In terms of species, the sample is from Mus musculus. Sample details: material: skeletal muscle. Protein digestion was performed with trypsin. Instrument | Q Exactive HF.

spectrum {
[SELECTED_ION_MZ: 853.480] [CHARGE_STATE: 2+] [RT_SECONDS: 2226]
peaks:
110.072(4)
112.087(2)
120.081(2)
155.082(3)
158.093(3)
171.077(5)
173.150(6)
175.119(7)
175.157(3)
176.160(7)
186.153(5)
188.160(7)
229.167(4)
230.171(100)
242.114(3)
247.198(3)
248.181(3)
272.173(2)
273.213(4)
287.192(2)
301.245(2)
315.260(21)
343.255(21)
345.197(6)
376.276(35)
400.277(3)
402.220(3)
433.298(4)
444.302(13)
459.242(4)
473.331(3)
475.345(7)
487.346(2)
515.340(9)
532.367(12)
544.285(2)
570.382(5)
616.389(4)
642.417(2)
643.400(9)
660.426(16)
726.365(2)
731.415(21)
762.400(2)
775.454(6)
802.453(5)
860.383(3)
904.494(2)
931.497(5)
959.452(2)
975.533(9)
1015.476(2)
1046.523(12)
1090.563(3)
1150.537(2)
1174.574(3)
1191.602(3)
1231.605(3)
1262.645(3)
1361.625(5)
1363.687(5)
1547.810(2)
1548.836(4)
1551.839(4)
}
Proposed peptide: (+229.16)-ITATDAEDQGVK(+229.16)
Reliability: very high, 99%
Alternative assignments: nothing close
Molecular formula: C67[13C]8H126N16[15N]2O26; Calculated mass: 1704.9300 Da; Bond coverage: 11 of 11; Protein match: Ran-binding protein 3 (Ranbp3, Q9CT10); Residues: 399-410; Order not shown by the fragments: none
Ions assigned: [(230.171, "intact tag"), (315.260, "a1+"), (343.255, "b1+"), (376.276, "y1+"), (444.302, "b2+"), (475.345, "y2+"), (487.346, "a3+"), (515.340, "b3+"), (532.367, "y3+"), (616.389, "b4+"), (642.417, "y4-H2O+"), (643.400, "y4-NH3+"), (660.426, "y4+"), (731.415, "b5+"), (775.454, "y5+"), (802.453, "b6+"), (904.494, "y6+"), (931.497, "b7+"), (975.533, "y7+"), (1046.523, "b8+"), (1090.563, "y8+"), (1174.574, "b9+"), (1191.602, "y9+"), (1231.605, "b10+"), (1262.645, "y10+"), (1363.687, "y11+")]